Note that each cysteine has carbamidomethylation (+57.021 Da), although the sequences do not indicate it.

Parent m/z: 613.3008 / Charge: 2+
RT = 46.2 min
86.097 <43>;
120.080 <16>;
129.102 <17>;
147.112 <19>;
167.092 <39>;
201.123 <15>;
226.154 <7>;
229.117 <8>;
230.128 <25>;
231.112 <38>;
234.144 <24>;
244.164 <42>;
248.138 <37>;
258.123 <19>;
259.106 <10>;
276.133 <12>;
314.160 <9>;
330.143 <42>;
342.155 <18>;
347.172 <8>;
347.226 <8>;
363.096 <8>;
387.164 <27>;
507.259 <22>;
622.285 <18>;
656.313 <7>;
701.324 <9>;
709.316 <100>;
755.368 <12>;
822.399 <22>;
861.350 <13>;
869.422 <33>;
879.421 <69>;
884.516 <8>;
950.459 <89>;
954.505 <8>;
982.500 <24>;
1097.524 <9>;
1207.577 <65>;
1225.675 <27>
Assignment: QFAGLSDCLSK [very strong]
Elemental formula: C52H84N14O18S; Bonds covered: 10 of 10
Peak identities: 709.316 y6 | 950.459 y9 | 879.421 y8 | 86.097 L/I immonium | 330.143 b3-17 | 248.138 a2 | 387.164 b4-17 | 234.144 y2 | 507.259 y4 | 822.399 y7 | 258.123 b2-18 | 147.112 y1 | 622.285 y5 | 129.102 y1-18 | 120.080 F immonium | 201.123 internal LS | 861.350 b8-18 | 276.133 b2 | 259.106 b2-17 | 701.324 b7-18 | 1097.524 y10 | 347.172 b3 | 363.096 internal SDC | 347.226 y3

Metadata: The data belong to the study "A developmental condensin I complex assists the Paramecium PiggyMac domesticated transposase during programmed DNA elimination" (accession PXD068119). The sample under study is from Paramecium tetraurelia. Proteolytic enzyme: trypsin. Tandem mass spectra were obtained on timsTOF Pro 2.